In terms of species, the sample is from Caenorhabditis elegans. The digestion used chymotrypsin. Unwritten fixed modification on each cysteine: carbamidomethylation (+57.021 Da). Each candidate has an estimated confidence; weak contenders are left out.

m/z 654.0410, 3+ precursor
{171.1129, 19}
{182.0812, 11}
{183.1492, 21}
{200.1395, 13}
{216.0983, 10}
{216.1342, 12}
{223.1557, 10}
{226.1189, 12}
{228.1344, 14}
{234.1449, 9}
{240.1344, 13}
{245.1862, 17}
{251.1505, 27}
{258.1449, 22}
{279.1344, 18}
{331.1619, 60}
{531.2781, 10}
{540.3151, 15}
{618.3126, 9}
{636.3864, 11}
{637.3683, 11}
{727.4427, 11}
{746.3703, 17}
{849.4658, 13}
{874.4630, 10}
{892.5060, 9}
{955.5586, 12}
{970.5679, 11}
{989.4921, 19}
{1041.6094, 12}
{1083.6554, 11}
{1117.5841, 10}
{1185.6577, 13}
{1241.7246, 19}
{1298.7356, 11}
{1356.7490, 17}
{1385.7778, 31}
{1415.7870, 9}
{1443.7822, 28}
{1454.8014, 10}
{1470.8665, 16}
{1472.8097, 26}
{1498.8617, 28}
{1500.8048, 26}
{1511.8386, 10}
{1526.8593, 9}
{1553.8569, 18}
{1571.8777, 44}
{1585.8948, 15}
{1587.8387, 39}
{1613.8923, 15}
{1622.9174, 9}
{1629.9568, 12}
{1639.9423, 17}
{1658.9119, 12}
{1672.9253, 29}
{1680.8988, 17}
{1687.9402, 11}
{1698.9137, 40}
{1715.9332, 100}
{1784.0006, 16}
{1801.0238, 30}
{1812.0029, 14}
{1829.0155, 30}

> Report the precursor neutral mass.
1959.101 Da, where the mass equals 3 times (m/z − 1.00728).

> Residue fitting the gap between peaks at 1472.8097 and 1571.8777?
Gap 99.0680: valine (V), residue mass 99.0684.

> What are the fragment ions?
y_2 +IL at 245.1862, y_15 at 1629.9568, b_2 +KS at 216.1342, b_3 +N(deam) at 331.1619, b_5 +SL at 531.2781, b_6 +S at 618.3126, b_7 +Q at 746.3703, b_8 +K at 874.4630, b_9 +D at 989.4921, b_10 +K at 1117.5841, b_13 +KNL at 1472.8097, b_14 +V at 1571.8777, b_15 +S at 1658.9119, b_16 +G at 1715.9332, b_17 +I at 1829.0155, b_13-H2O at 1454.8014, b_14-H2O at 1553.8569, b_16-NH3 at 1698.9137, b_16-H2O++ at 849.4658, b_17-NH3 at 1812.0029, a_16 at 1687.9402, a_17 at 1801.0238, int. GI at 171.1129, int. NL-CO at 200.1395, int. SQ at 216.0983, int. NL at 228.1344, int. SGI-H2O at 240.1344, int. SGI at 258.1449

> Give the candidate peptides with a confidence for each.
KSN(deam)SLSQKDKKNLVSGIL (near certain)

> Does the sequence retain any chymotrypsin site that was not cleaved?
The peptide has 2, after L5 and L13.

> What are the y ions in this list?
y2 and y15.

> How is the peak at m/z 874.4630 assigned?
You are looking at b_8 at m/z 874.4630, which corresponds to the first 8 residues (KSNSLSQK), charge 1+.